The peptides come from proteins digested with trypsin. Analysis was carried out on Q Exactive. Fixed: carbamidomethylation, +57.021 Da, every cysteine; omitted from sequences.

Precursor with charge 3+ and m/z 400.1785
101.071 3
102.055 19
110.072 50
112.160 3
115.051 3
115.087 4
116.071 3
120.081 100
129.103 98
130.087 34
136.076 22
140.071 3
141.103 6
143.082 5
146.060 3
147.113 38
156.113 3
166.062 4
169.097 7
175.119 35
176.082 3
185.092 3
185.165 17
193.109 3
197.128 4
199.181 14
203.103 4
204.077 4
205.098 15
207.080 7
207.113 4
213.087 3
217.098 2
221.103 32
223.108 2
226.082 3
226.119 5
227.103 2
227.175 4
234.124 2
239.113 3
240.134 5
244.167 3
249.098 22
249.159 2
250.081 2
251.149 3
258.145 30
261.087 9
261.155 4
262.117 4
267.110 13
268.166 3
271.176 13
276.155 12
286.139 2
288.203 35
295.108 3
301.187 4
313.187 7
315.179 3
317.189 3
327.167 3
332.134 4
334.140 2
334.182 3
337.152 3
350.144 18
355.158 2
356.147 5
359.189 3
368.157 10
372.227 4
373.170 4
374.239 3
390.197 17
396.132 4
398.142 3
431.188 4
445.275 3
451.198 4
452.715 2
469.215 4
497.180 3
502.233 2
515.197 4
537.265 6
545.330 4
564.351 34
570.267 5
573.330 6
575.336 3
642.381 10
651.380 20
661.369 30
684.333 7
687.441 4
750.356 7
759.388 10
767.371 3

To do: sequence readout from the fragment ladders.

Converting the precursor at m/z 400.1785 (3+) to neutral mass gives 1197.514 Da.

y series | from C-terminus | start H2O + H+ (19.018):
y1 147.113: +128.095 = K
y2 276.155: +129.042 = E
y3 390.197: +114.042 = N
y4 537.265: +147.068 = F
y5 684.333: +147.068 = F
MH+ exceeds the last y ion by 514.19, corresponding to a stretch that the mass alone does not identify

Here is the b series, read from the N-terminus and starting from a proton (1.007):
b 368.157: +367.150 = a stretch that the mass alone does not identify
b 515.197: +147.040 = M(+15.99)

Together the steps give <gap 367.150>M[+15.9949]FFNEK, with each open stretch written as its mass.

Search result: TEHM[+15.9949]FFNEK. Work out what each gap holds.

367.150 = TEH (calculated 367.149)
Peptide mass: 1197.512 Da (calculated).

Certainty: 99%
Ions assigned:
imm. E	102.055
imm. H	110.072
imm. F	120.081
y1-H2O	129.103
y1-NH3	130.087
y1	147.113
a2	203.103
b2-H2O	213.087
b4-H2O²⁺	249.098
y2-H2O	258.145
y2	276.155
b3-H2O	350.144
b3	368.157
y3-NH3	373.170
y3	390.197
b4-H2O	497.180
b4	515.197
y4	537.265
y5	684.333
y6-CH4SO	767.371